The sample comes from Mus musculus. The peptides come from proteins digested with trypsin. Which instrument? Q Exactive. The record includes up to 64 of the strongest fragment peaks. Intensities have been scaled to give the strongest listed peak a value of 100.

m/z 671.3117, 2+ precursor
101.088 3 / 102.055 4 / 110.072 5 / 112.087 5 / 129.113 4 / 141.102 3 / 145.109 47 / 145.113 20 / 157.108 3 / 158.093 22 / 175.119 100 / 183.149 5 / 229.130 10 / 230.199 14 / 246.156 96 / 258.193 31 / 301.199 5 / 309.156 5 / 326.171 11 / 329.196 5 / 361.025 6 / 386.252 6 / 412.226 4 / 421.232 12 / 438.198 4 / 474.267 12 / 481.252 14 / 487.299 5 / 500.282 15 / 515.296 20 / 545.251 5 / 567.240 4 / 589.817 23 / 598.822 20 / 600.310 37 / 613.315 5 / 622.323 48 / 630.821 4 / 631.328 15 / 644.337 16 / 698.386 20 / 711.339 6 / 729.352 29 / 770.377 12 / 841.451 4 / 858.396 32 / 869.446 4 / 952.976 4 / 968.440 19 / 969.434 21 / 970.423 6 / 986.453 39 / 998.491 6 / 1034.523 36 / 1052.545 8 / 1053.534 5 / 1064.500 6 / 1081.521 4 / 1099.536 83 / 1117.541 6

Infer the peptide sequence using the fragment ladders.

Charge 2+ and m/z 671.3117 put the neutral mass of the precursor at 1340.609 Da.

y series | from C-terminus | start H2O + H+ (19.018):
y1 175.119: +156.101 = R
y2 246.156: +71.037 = A
y4 474.267: +228.111 = a gap that could be D + L/I, or E + V, or M + P
The last y ion falls 867.35 short of MH+, which corresponds to a stretch of undetermined residues

b ladder, starting at 1.007 for a proton, read from the N-terminus:
b1 258.193: +257.186 = L/I with the terminal +144.10
b2 386.252: +128.059 = Q
b3 515.296: +129.044 = E
b4 644.337: +129.041 = E

Given the precursor mass, the b ion at 644.337 and the y ion at 474.267 break bonds that are 224.02 apart: a stretch of undetermined residues

What the steps support is [iTRAQ4plex]-LQEE{224.02}{228.111}AR; they leave the rest open. Mass does not tell L from I, so L stands for either.

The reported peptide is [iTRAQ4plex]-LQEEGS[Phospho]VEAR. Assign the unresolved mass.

- GS[Phospho]: calculated 224.020, observed 224.02
- VE: calculated 228.111, observed 228.111
Whole peptide: calculated 1340.610 Da, measured 1340.609.

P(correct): 99%
Marked peaks: {"102.055": "E immonium", "112.087": "R-NH3 immonium", "129.113": "R immonium", "145.109": "whole tag", "157.108": "y1-H2O", "158.093": "y1-NH3", "175.119": "y1", "229.130": "y2-NH3", "230.199": "a1", "246.156": "y2", "258.193": "b1", "386.252": "b2", "474.267": "y4", "487.299": "a3", "515.296": "b3", "600.310": "y6-H3PO4", "622.323": "p-H3PO4²⁺", "644.337": "b4", "729.352": "y7-H3PO4", "770.377": "b6-H3PO4", "858.396": "y8-H3PO4", "869.446": "b7-H3PO4", "986.453": "y9-H3PO4", "998.491": "b8-H3PO4"}